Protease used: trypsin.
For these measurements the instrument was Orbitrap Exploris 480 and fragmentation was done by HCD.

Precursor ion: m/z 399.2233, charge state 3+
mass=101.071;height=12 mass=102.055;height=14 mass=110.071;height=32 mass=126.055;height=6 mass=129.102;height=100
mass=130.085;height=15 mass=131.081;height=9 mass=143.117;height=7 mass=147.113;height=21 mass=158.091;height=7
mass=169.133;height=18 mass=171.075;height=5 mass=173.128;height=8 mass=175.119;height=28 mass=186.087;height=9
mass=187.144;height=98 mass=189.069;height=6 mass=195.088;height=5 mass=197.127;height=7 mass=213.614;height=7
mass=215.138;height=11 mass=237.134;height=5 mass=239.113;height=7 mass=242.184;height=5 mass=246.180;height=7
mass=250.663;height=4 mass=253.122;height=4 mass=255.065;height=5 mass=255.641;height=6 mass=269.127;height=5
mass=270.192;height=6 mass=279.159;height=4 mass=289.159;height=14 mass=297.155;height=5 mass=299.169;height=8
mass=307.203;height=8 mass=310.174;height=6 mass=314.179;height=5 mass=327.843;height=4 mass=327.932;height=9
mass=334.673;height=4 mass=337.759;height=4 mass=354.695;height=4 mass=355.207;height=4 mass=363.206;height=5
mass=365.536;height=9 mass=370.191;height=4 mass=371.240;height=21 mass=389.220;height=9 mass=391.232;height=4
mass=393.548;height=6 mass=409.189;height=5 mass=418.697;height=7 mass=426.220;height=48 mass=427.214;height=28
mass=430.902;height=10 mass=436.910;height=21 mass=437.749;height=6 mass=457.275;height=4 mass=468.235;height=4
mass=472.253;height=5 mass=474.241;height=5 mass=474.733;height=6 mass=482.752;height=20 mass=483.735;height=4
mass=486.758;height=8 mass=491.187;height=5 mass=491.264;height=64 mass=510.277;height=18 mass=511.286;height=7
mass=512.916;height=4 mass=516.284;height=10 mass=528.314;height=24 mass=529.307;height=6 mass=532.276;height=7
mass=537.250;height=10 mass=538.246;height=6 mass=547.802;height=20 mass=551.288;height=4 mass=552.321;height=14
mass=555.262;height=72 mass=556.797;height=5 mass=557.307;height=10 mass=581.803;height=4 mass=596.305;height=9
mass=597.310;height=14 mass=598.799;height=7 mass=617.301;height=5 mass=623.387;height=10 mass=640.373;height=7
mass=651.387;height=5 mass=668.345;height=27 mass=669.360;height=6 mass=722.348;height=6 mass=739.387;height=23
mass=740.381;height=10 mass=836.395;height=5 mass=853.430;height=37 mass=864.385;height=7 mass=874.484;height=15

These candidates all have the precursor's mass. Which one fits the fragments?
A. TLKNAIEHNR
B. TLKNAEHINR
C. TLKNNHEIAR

A, sequence TLKNAIEHNR. In terms of matched b and y ions, the counts are 16 for A, 13 for B and 10 for C.

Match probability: 0.99
Annotated peaks: 102.055 = imm. E | 110.071 = imm. H | 158.091 = y(1)-NH3 | 175.119 = y(1) | 186.087 = internal NA | 187.144 = a(2) | 197.127 = b(2)-H2O | 213.614 = y(3)²⁺ | 215.138 = b(2) | 242.184 = internal LK | 269.127 = y(4)-H2O²⁺ | 289.159 = y(2) | 299.169 = internal NAI | 314.179 = internal KNA | 327.843 = y(8)³⁺ | 334.673 = y(5)²⁺ | 365.536 = y(9)³⁺ | 370.191 = y(6)²⁺ | 393.548 = precursor-NH3³⁺ | 409.189 = y(3)-NH3 | 418.697 = y(7)-NH3²⁺ | 426.220 = y(3) | 427.214 = y(7)²⁺ | 457.275 = b(4) | 482.752 = y(8)-NH3²⁺ | 491.264 = y(8)²⁺ | 511.286 = b(5)-NH3 | 528.314 = b(5) | 537.250 = y(4)-H2O | 547.802 = y(9)²⁺ | 555.262 = y(4) | 623.387 = b(6)-H2O | 668.345 = y(5) | 722.348 = y(6)-NH3 | 739.387 = y(6) | 836.395 = y(7)-NH3 | 853.430 = y(7)